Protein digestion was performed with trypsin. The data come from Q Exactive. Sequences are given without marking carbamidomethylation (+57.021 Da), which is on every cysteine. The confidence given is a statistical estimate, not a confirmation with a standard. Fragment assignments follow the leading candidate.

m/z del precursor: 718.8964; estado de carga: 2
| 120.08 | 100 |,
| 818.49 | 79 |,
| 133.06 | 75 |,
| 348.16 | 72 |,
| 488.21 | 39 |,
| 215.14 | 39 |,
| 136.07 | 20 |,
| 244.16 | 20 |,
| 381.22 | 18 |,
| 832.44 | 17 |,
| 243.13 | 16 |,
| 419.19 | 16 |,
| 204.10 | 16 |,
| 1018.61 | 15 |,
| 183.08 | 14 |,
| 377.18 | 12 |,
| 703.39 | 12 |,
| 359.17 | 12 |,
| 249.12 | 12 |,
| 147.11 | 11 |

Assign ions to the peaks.
y1+ +K 147.11, y2+ +P 244.16, y3+ +H 381.22, y7+ 818.49, y9+ +SL 1018.61, b3+ +(+42.01)-SAF 348.16, b4+ +A 419.19, b2-H2O+ 183.08, b5-H2O+ 488.21, int. AFAS 377.18, imm(F) 120.08

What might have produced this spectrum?
(+42.01)-SAFASLPQVLHPK
Est. probability: 99%
Could also be: none found

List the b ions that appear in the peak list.
b3 and b4.

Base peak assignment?
What appears at m/z 120.08 is imm(F), namely the immonium ion of phenylalanine.

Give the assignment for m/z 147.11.
m/z 147.11 represents y1+, namely the last residue (K), charge 1+.